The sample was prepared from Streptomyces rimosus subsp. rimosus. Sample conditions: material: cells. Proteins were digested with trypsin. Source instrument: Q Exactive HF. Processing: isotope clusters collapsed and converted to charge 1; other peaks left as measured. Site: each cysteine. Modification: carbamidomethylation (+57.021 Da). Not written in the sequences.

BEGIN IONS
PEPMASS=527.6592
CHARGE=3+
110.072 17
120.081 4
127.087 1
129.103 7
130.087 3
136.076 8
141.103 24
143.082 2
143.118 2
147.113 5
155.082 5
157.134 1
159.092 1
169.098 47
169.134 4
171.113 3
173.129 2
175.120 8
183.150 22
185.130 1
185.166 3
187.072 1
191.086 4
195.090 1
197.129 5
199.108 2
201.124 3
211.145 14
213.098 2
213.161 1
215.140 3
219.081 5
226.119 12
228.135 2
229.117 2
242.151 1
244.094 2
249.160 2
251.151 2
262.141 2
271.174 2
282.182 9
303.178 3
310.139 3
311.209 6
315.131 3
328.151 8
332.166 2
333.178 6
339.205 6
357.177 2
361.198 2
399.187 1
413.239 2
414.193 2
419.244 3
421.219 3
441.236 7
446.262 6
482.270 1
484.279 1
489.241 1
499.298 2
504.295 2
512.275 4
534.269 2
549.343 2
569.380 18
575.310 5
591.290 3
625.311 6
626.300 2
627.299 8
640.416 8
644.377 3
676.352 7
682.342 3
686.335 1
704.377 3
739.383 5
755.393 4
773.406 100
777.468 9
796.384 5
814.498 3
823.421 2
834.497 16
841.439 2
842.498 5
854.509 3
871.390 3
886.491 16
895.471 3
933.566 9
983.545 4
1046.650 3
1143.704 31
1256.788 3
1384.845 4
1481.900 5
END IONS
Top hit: VPGALPLVGHAPALIR - confident, 99%
Mods: none; Theoretical neutral mass: 1579.9562 Da; Share of listed intensity explained: 26%; Bond coverage: 10 of 15; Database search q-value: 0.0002; Organism: Streptomyces rimosus; Observed mass: 1579.956 Da
Explained peaks: H immonium = 110.072, a2 = 169.134, y1 = 175.120, b2 = 197.129, internal PGA = 226.119, internal GAL = 242.151, y2-NH3 = 271.174, internal ALP = 282.182, internal PGAL = 339.205, internal PLVGH = 504.295, internal PGALPL = 549.343, y5 = 569.380, y6 = 640.416, y8 = 834.497, y9 = 933.566, y10 = 1046.650, y11 = 1143.704, y12 = 1256.788, y14 = 1384.845, y15 = 1481.900